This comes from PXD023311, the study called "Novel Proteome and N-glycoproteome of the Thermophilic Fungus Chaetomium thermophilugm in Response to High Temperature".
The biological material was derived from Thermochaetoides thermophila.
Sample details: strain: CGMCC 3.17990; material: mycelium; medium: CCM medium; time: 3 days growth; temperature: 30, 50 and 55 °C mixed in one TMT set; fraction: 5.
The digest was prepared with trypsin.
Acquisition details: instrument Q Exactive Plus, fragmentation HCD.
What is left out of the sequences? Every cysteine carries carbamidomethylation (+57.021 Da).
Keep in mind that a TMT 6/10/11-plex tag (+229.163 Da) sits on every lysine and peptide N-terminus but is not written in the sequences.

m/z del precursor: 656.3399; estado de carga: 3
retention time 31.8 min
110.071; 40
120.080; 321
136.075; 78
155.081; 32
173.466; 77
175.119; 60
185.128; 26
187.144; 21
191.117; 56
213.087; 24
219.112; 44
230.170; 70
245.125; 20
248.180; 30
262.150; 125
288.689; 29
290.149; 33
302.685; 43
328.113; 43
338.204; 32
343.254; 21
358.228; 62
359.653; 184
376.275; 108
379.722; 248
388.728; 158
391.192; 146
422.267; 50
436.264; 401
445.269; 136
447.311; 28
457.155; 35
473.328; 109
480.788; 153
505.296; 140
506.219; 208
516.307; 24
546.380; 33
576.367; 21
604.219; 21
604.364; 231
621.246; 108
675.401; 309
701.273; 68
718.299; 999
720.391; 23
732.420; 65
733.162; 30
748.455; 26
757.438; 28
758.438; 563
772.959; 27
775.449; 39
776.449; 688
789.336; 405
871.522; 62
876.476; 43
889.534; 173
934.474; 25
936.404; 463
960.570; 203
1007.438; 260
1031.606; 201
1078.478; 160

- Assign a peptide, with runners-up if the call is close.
  1. QFVATLAAFAPDDESR (confidence 99%)

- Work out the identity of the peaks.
  F immonium 120.080 | y1 175.119 | int(LA) 185.128 | int(AF-CO) 191.117 | int(PD) 213.087 | int(AF) 219.112 | intact tag 230.170 | y2-NH3 245.125 | y2 262.150 | int(AAF) 290.149 | int(PDD) 328.113 | b1 358.228 | y6++ 359.653 | y3 391.192 | int(PDDE) 457.155 | b2 505.296 | y4 506.219 | a3 576.367 | y5-NH3 604.219 | b3 604.364 | y5 621.246 | b4 675.401 | y6-NH3 701.273 | y6 718.299 | a5 748.455 | b5-H2O 758.438 | b5 776.449 | y7 789.336 | b6-H2O 871.522 | b6 889.534 | y8 936.404 | b7 960.570 | y9 1007.438 | b8 1031.606 | y10 1078.478